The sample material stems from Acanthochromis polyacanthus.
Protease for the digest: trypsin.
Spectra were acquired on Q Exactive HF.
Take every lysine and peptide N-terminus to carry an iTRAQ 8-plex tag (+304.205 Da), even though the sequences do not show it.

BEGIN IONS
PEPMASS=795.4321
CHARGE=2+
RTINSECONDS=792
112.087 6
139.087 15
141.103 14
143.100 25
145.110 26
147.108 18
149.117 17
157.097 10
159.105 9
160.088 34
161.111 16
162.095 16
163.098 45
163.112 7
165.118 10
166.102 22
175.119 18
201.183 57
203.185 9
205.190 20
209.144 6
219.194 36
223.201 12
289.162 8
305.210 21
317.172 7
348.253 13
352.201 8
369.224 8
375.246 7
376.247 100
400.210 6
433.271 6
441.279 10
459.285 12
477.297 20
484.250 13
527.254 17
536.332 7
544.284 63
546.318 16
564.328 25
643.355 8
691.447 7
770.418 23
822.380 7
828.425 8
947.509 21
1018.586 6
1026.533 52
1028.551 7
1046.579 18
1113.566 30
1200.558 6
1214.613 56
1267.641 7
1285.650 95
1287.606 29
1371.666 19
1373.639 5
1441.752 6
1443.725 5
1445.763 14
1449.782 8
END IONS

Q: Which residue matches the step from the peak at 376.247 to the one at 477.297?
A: Subtraction gives 101.050, which matches the residue mass of threonine (T) (101.048).

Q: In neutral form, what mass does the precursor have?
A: By the relation M = (m/z − 1.00728) × 2, M is 1588.850 Da.

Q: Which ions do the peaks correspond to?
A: 175.12 [y1 +R], 289.16 [y3 +GG], 544.28 [y6 +PGT], 643.36 [y7 +V], 828.43 [y9 +GQ], 1026.53 [y11 +PT], 1113.57 [y12 +S], 1214.61 [y13 +T], 376.25 [b1 +A], 477.30 [b2 +T], 564.33 [b3 +S], 947.51 [b7], 1046.58 [b8 +V], 527.25 [y6-NH3], 459.29 [b2-H2O], 546.32 [b3-H2O], 348.25 [a1], 536.33 [a3], 1018.59 [a8], 112.09 [imm R-NH3], 305.21 [intact tag]

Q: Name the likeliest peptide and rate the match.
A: ATSPTGQVPGTGGR (secure)

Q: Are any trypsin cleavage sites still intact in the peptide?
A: Missed sites: 0.